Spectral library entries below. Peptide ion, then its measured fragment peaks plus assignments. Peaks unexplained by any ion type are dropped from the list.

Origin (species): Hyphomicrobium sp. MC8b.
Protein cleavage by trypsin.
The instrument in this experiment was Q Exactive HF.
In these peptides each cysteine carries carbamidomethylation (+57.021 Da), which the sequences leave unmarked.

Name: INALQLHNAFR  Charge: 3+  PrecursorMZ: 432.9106
101.071 36 immonium Q
110.072 69 immonium H
112.087 5 immonium R-NH3
120.081 37 immonium F
157.133 29 internal AL-CO
158.092 57 y1-NH3+
175.119 53 y1+
185.128 9 internal AL
186.087 50 internal NA
211.107 8 b2-NH3+
228.134 17 b2+
242.149 25 internal LQ
251.150 19 internal LH
252.107 9 internal HN
282.143 17 b3-NH3+
299.172 30 b3+
313.186 6 internal ALQ
322.186 5 y2+
322.665 35 y5++
379.207 9 y6++
393.221 20 y3+
434.725 24 y7-NH3++
490.239 9 y4-NH3+
507.267 57 y4+
627.304 7 y5-NH3+
644.325 100 y5+
757.411 64 y6+
868.441 23 y7-NH3+
885.474 40 y7+
998.543 7 y8+
ID confidence: 0.99

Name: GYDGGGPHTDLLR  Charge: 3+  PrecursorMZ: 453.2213
110.071 19 immonium H
112.087 1 immonium R-NH3
136.076 100 immonium Y
145.060 1 internal DG-CO
158.093 5 y1-NH3+
173.056 4 internal DG
175.119 32 y1+
193.097 59 a2+
199.180 6 internal LL-CO
207.123 4 internal PH-CO
221.091 2 b2+
227.175 2 internal LL
230.079 4 internal DGG
235.119 9 internal PH
271.176 2 y2-NH3+
288.203 2 y2+
368.708 6 y6-H2O++
377.713 4 y6++
401.286 15 y3+
417.239 3 y7-H2O++
426.238 2 y7++
502.771 2 y10-H2O++
511.774 2 y10++
516.314 6 y4+
560.282 1 y11-H2O++
569.289 2 y11++
617.361 20 y5+
754.420 9 y6+
851.473 2 y7+
ID confidence: 0.99

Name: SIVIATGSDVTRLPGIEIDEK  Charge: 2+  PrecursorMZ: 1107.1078
173.129 46 a2+
185.165 14 internal IV-CO
201.124 90 b2+
213.160 11 internal IV
258.145 36 y2-H2O+
276.156 37 y2+
284.198 4 internal VIA
300.192 100 b3+
391.183 21 y3+
395.265 8 b4-H2O+
397.208 8 internal PGIE
413.280 14 b4+
484.311 4 b5+
504.265 15 y4+
615.294 4 y5-H2O+
625.319 8 internal PGIEID
633.306 15 y5+
814.937 3 y15++
865.457 4 y16++
882.454 4 y8-H2O+
900.467 27 y8+
957.513 14 y18++
1200.657 18 b12+
1270.689 15 y11+
1285.747 18 a13+
1313.754 19 b13+
1369.764 12 y12+
1467.790 4 b15+
1484.785 8 y13+
1571.810 10 y14+
1580.897 8 b16+
1628.851 31 y15+
1709.941 16 b17+
1711.909 12 y16-H2O+
1712.872 3 y16-NH3+
1729.906 36 y16+
1782.928 8 y17-H2O+
1800.942 38 y17+
1823.023 4 b18+
1913.997 11 y18+
1938.048 22 b19+
ID confidence: 0.99

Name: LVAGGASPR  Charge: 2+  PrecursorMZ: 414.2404
70.066 9 immonium P
72.081 46 immonium V
86.097 100 immonium L/I
112.087 2 immonium R-NH3
129.066 4 internal AG
143.117 2 internal VA-CO
158.092 2 y1-NH3+
171.113 1 internal VA
175.119 11 y1+
185.091 1 internal SP
185.165 78 a2+
186.088 2 internal AGG
213.160 18 b2+
255.145 24 y2-NH3+
272.172 8 y2+
342.178 6 y3-NH3+
359.204 2 y3+
430.245 1 y4+
487.261 5 y5+
544.283 18 y6+
615.320 47 y7+
714.383 2 y8+
ID confidence: 0.99

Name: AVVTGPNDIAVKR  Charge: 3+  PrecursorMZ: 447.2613
112.087 4 immonium R-NH3
127.087 13 internal GP-CO
131.081 3 internal TG-CO
141.066 2 internal TG-H2O
143.118 100 a2+
155.081 8 internal GP
159.076 4 internal TG
171.113 43 b2+
173.128 15 internal VT-CO
175.119 47 y1+
183.112 3 internal VT-H2O
201.123 11 internal VT
212.102 12 internal PN
286.186 7 y2-NH3+
303.213 12 y2+
327.130 14 internal PND
384.150 11 internal GPND
402.283 13 y3+
408.240 3 y7++
456.766 24 y8++
473.319 46 y4+
476.769 4 y9-NH3++
485.275 15 y9++
535.799 3 y10++
586.402 32 y5+
701.432 25 y6+
798.455 3 y7-NH3+
815.471 29 y7+
912.525 11 y8+
969.548 16 y9+
ID confidence: 0.99

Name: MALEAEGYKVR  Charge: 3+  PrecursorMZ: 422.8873
102.055 27 immonium E
104.053 100 immonium M
136.075 19 immonium Y
157.133 66 internal AL-CO
158.092 7 y1-NH3+
173.092 14 internal EA-CO
175.090 49 a2+
175.118 47 y1+
183.076 10 internal EA-H2O
185.128 28 internal AL
187.072 4 internal EG
201.086 14 internal EA
203.084 18 b2+
215.138 34 internal LE-CO
243.134 21 internal LE
274.186 17 y2+
292.164 3 internal YK
311.686 6 y5++
314.169 7 internal ALE
367.201 9 y6-H2O++
385.256 4 y3-NH3+
402.279 21 y3+
411.726 6 y7++
467.240 9 y8-H2O++
565.341 12 y4+
605.339 7 y5-NH3+
622.364 55 y5+
733.399 7 y6-H2O+
734.382 3 y6-NH3+
751.405 30 y6+
805.413 3 y7-NH3+
822.445 60 y7+
933.468 9 y8-H2O+
951.489 32 y8+
ID confidence: 0.99